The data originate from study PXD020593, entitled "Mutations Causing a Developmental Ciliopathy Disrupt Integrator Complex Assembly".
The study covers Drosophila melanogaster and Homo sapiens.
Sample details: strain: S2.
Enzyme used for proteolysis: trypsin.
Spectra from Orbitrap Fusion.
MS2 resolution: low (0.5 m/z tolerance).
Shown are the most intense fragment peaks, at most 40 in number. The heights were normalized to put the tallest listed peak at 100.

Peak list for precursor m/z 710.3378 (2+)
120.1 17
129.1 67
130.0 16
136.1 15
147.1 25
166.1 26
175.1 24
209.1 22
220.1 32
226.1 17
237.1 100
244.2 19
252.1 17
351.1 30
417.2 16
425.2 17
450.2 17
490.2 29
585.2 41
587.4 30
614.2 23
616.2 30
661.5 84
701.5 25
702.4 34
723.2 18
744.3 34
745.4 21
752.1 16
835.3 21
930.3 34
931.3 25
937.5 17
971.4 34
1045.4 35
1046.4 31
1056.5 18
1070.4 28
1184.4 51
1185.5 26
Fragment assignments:
  175.1 y1 +R
  417.2 y3 +IE
  616.2 y5 +AQ
  744.3 y6 +Q
  930.3 y7 +W
  1045.4 y8 +D
  587.4 y9++ +K
  490.2 b4
  701.5 parent-H2O++
  745.4 y6 isotope
  931.3 y7 isotope
Best candidate: MDKDWQAQIER - 99%
Formula: C60H94N18O20S
Monoisotopic mass: 1418.6612 Da
Share of listed intensity explained: 26%
Backbone bonds with an ion: 7 of 10
Species: Drosophila melanogaster
Precursor neutral mass: 1418.661 Da
Residues the ladder does not order: M1-D2, A7-Q8, I9-E10